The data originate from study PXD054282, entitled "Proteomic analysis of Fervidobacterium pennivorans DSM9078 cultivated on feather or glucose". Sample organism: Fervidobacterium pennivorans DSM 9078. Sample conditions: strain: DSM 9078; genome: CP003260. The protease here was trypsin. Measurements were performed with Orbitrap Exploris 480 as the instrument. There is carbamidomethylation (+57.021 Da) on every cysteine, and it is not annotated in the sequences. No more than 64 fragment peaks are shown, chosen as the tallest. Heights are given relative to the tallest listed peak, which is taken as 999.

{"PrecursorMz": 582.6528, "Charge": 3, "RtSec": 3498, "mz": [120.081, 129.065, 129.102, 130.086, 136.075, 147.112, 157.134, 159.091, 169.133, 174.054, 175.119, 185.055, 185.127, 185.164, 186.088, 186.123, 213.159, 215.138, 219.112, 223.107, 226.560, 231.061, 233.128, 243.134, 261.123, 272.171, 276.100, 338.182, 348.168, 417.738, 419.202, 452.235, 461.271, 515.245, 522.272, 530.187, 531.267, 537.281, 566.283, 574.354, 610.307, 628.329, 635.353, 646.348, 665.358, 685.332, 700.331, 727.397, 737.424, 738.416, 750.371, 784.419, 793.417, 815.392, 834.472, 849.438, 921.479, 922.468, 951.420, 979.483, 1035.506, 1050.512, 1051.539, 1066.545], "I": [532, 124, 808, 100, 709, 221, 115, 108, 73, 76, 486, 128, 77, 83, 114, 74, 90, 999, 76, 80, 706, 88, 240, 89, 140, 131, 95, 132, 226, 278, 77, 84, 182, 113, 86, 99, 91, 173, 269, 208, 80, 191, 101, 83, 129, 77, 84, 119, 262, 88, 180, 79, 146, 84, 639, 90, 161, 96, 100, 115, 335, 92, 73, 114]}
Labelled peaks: 147.112 y1, 461.271 y4, 574.354 y5, 737.424 y6, 834.472 y7, 417.738 y7(2+), 231.061 b2, 515.245 b5, 628.329 b6, 727.397 b7, 784.419 b8, 129.102 y1-H2O, 130.086 y1-NH3, 136.075 imm(Y)
Possible peptides:
1. DDGKVLVGQPYLTNVK, 99%
Modified residues: none
Theoretical neutral mass: 1744.9359 Da
Precursor mass error: +0.4 ppm
Share of listed intensity explained: 33%
Cleavages seen: 10 of 15
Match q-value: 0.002
Precursor neutral mass: 1744.937 Da
Cleavage: one end was not made by the enzyme
Residues whose order the peaks leave open: G3-V5, T13-V15